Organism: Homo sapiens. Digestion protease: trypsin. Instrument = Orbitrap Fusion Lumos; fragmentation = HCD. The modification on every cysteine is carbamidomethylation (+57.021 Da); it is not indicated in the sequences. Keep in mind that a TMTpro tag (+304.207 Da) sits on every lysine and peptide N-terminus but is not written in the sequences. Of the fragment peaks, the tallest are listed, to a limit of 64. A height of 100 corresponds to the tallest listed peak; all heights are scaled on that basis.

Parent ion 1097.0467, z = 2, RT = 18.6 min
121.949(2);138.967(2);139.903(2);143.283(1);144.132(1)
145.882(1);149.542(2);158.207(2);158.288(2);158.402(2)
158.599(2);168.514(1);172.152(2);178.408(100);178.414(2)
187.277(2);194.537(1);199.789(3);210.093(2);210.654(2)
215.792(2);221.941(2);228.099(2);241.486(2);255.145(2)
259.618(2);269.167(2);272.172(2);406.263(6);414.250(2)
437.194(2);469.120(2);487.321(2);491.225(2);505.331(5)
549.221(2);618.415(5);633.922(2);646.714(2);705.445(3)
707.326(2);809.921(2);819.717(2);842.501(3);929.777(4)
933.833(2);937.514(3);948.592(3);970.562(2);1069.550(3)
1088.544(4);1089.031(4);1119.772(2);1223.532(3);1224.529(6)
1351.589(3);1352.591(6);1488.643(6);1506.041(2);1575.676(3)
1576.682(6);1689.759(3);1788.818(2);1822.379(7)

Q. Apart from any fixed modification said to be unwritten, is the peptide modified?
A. Modifications to report: none.

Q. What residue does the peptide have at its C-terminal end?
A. Arginine (R)

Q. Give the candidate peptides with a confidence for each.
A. TVLSHQGAVCEFCQPR
Probability correct: 99%

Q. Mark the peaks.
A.
406.263,b1
1576.682,y13 isotope
1488.643,y12
618.415,b3
505.331,b2
1088.544,precursor-17^2
705.445,b4
1351.589,y11
1575.676,y13
1223.532,y10
842.501,b5
970.562,b6
272.172,y2
255.145,y2-17
707.326,y5
487.321,b2-18

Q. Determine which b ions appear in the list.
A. b1, b2, b3, b4, b5 and b6.

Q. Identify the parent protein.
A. DNA polymerase delta catalytic subunit (POLD1, P28340), residues 1017 to 1032.

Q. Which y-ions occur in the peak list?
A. y2, y5, y10, y11, y12 and y13.

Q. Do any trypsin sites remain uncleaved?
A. Missed cleavages: none.